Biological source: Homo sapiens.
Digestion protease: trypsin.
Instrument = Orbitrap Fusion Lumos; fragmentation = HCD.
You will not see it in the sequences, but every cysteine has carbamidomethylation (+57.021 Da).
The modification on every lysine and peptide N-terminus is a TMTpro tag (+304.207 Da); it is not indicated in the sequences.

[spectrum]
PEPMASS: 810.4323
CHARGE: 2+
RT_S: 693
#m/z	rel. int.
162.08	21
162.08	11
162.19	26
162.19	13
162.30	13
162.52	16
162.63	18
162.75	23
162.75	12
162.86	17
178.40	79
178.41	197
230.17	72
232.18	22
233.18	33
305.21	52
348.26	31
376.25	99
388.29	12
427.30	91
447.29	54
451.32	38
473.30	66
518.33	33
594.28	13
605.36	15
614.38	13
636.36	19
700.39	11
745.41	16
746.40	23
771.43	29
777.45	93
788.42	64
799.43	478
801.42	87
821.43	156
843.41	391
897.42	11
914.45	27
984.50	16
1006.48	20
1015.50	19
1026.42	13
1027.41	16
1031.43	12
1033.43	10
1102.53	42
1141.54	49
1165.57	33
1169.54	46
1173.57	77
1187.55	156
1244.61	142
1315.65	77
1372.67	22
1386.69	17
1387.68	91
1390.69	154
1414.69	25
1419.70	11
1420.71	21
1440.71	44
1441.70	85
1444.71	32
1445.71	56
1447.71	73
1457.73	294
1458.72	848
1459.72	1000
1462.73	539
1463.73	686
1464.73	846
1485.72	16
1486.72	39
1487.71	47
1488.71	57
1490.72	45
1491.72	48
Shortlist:
1. AAASTDYYK and a sodium ion in place of a proton (+21.982 Da), position not fixed by the fragments [40%]
Measured neutral mass: 1618.850 Da
Ion assignments: [(305.21, "whole tag"), (348.26, "a1"), (376.25, "b1"), (447.29, "b2"), (451.32, "y1"), (518.33, "b3"), (605.36, "b4"), (614.38, "y2"), (777.45, "y3"), (801.42, "precursor-H2O^2"), (843.41, "b6"), (897.42, "y4-NH3"), (914.45, "y4"), (1006.48, "b7"), (1015.50, "y5"), (1102.53, "y6"), (1141.54, "a8"), (1169.54, "b8"), (1173.57, "y7"), (1244.61, "y8")]